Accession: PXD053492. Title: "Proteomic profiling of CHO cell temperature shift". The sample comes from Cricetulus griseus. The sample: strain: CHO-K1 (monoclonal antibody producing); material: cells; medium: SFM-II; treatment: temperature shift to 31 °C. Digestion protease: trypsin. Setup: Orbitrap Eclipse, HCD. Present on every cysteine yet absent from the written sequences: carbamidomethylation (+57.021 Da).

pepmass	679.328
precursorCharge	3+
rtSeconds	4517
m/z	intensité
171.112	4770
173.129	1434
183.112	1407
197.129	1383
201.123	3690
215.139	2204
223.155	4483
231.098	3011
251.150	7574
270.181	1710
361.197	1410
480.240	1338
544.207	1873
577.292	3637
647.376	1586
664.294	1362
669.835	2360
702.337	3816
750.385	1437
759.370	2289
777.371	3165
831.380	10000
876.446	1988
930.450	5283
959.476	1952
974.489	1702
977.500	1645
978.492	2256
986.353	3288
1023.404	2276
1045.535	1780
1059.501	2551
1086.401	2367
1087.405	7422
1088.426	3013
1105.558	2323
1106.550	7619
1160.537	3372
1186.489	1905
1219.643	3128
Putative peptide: EKGADYLVTEVEN(-17.03)GGSLGSK [very weak]
Measured neutral mass: 2034.962 Da
Annotation: 702.337: y8; 831.380: y9 +E; 930.450: y10 +V; 1059.501: y11 +E; 1160.537: y12 +T; 664.294: b6; 777.371: b7 +L; 876.446: b8 +V; 977.500: b9 +T; 1106.550: b10 +E; 759.370: b7-H2O; 959.476: b9-H2O; 480.240: b9-H2O^2+